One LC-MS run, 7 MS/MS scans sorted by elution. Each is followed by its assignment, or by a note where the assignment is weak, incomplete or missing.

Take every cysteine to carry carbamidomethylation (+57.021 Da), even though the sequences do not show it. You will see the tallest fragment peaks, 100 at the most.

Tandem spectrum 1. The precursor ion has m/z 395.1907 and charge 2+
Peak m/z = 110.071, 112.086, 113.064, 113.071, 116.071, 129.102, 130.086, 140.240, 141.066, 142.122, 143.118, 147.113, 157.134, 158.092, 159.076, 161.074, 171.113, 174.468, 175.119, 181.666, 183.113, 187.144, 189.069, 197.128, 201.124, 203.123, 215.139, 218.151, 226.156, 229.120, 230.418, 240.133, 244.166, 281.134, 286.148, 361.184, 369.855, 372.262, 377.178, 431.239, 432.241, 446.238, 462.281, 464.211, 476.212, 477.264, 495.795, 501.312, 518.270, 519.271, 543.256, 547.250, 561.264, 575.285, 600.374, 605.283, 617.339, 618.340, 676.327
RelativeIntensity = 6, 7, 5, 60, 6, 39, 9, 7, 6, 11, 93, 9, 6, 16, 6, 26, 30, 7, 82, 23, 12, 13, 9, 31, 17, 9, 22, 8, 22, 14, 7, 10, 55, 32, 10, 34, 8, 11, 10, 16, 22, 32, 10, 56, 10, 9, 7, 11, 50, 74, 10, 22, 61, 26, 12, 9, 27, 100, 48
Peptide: LDPSSDR (toss-up)
Measured neutral mass: 788.367 Da
Interpreted peaks: {"y_1 +R": 175.119, "y_3 +SD": 377.178, "y_4 +S": 464.211, "y_5 +P": 561.264, "y_5++": 281.134, "b_2 +LD": 229.120, "y_1-NH3": 158.092, "y_5-H2O": 543.256, "a_2": 201.124, "imm(R-NH3)": 112.086}

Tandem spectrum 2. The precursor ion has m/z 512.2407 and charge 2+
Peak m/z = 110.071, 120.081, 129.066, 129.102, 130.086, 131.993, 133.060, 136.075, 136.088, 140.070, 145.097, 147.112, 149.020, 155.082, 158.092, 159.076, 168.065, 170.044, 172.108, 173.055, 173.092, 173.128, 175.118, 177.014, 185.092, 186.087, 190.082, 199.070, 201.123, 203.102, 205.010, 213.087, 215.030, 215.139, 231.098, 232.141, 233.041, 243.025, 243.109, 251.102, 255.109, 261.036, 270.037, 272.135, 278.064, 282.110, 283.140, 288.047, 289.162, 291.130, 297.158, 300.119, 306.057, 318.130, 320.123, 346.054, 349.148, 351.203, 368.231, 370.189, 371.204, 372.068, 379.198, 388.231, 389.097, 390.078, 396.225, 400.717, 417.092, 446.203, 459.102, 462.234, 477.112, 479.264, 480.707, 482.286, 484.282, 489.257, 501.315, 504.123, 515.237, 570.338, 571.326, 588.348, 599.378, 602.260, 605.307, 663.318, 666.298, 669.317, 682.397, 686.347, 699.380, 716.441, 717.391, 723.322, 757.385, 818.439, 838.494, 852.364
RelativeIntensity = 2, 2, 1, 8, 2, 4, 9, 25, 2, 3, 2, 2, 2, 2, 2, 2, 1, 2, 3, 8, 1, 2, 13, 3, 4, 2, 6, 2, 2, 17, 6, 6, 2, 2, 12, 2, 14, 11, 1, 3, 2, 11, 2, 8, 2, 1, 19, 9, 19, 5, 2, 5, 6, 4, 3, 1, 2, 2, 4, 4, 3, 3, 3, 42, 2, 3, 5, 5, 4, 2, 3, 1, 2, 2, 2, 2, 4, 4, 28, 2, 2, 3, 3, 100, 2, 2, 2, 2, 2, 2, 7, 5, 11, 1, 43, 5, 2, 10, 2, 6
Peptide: no peptide assigned
Measured neutral mass: 1022.467 Da

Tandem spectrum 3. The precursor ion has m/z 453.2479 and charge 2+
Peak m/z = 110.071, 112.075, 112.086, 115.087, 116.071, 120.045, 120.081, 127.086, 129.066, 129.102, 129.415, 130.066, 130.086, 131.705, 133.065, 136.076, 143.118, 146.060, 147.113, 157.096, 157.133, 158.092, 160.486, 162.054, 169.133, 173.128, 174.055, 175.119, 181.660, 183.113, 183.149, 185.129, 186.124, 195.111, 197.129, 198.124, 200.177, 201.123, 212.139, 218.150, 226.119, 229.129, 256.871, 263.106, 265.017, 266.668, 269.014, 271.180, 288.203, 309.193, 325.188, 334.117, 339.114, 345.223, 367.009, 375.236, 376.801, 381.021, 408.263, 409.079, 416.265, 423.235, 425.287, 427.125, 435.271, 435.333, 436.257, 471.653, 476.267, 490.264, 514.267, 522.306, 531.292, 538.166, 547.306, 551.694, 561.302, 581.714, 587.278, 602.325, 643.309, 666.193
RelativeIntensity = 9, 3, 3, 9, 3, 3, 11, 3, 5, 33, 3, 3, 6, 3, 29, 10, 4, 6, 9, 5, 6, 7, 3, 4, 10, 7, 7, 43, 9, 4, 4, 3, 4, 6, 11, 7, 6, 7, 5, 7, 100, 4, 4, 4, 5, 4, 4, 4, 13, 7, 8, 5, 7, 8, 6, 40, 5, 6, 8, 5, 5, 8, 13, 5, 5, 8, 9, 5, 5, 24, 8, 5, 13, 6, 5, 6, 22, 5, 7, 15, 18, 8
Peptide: not identified
Measured neutral mass: 904.481 Da

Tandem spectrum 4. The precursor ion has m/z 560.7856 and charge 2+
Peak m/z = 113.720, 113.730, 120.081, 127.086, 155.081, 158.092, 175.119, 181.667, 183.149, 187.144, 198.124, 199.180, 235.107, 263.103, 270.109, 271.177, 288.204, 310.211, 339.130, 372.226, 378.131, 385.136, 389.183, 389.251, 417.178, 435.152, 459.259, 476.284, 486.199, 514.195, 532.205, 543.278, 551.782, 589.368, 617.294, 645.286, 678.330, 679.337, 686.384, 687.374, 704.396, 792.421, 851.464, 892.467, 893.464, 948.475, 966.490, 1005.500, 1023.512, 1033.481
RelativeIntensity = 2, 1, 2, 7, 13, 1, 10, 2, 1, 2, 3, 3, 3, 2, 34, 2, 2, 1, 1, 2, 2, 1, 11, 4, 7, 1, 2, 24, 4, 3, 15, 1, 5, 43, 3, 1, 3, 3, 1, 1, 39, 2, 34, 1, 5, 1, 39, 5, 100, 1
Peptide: PGDFDLSTLR (very likely)
Chemical formula: C49H77N13O17 | Calculated monoisotopic mass: 1119.5560 Da | Share of listed intensity explained: 92% | Measured neutral mass: 1119.557 Da
Interpreted peaks: {"y_1 +R": 175.119, "y_2 +L": 288.204, "y_3 +T": 389.251, "y_4 +S": 476.284, "y_5 +L": 589.368, "y_6 +D": 704.396, "y_7 +F": 851.464, "y_8 +D": 966.490, "y_9 +G": 1023.512, "b_2 +PG": 155.081, "b_3 +D": 270.109, "b_4 +F": 417.178, "b_5 +D": 532.205, "b_6 +L": 645.286, "y_1-NH3": 158.092, "y_2-NH3": 271.177, "y_3-NH3": 372.226, "y_4-NH3": 459.259, "y_6-H2O": 686.384, "y_6-NH3": 687.374, "y_8-H2O": 948.475, "y_9-H2O": 1005.500, "b_5-H2O": 514.195, "a_2": 127.086, "a_4": 389.183, "a_6": 617.294, "precursor-H2O++": 551.782, "int. DF-CO": 235.107, "int. DF": 263.103, "int. DFD": 378.131, "int. GDFD": 435.152, "imm(F)": 120.081}

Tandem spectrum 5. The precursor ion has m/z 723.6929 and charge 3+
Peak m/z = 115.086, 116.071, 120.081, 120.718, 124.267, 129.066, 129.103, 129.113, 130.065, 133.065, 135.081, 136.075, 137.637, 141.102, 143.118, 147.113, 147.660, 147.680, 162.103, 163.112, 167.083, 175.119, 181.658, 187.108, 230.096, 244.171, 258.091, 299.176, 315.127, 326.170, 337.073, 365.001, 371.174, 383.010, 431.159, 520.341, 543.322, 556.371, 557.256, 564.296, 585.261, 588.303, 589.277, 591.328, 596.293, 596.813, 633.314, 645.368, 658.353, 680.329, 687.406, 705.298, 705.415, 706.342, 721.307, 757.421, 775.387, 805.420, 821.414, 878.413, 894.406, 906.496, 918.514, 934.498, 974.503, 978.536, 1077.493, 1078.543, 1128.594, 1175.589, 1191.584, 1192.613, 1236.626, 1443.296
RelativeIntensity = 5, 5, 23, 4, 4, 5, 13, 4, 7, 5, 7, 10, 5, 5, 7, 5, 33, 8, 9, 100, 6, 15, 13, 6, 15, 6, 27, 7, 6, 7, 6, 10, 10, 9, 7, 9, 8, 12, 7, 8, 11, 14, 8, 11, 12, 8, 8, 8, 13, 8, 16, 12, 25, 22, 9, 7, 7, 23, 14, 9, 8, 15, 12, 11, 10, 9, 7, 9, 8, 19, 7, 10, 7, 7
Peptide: unknown
Measured neutral mass: 2168.057 Da

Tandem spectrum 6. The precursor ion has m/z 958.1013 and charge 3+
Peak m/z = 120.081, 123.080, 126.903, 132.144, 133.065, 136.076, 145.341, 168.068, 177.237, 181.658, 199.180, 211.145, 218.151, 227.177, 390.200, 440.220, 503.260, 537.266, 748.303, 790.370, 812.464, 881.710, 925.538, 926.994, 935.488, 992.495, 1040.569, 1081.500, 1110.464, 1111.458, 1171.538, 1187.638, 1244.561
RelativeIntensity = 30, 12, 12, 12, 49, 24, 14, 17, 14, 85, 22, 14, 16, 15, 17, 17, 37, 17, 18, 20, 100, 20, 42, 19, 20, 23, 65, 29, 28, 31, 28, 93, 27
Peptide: SM[Oxidation]NSGFAGIDNPLFYADGTTM[Oxidation]LFGDAK (toss-up)
Measured neutral mass: 2871.282 Da
Interpreted peaks: {"y_2 +AK": 218.151, "y_4 +GD": 390.200, "y_5 +F": 537.266, "y_11": 1171.538, "y_20++": 1081.500, "b_11": 1110.464, "y_9-CH4SO": 935.488, "imm(F)": 120.081, "imm(Y)": 136.076}

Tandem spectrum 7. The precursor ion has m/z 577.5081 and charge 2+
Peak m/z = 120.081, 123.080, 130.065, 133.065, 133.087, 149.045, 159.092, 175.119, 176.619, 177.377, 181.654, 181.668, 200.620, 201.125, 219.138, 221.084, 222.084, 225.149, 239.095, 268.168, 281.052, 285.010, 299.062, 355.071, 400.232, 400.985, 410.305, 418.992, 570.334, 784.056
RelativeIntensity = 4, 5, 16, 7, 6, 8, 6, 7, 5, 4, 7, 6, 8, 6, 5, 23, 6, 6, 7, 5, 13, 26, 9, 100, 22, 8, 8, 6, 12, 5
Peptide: unassigned
Measured neutral mass: 1153.002 Da

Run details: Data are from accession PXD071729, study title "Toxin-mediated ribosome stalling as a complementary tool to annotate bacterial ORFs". Species: Mycobacterium tuberculosis H37Rv. The peptides result from digestion with trypsin. Spectra from Orbitrap Eclipse.